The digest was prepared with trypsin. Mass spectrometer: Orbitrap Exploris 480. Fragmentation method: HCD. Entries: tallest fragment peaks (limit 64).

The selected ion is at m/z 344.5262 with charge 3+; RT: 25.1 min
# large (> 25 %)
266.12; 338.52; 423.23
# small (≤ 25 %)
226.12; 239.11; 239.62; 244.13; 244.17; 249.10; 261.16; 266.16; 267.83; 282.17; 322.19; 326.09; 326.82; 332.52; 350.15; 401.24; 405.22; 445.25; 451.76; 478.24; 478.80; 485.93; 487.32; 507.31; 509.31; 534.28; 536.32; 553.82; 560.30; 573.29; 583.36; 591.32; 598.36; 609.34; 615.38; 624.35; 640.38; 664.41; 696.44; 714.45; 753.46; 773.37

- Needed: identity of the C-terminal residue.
  Arginine, R.

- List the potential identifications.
  ETHKLTFR
Confidence: almost certain
Lower-ranked matches: none in contention

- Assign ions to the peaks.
  - int TH, 239.11
- b4-H2O++, 239.62
- int HK, 266.16
- y6+++, 267.83
- y2, 322.19
- precursor-H2O+++, 338.52
- b3-H2O, 350.15
- y6++, 401.24
- y3-H2O, 405.22
- y3, 423.23
- y7++, 451.76
- b4-H2O, 478.24
- y4, 536.32
- b5-H2O, 591.32
- b5, 609.34
- y5, 664.41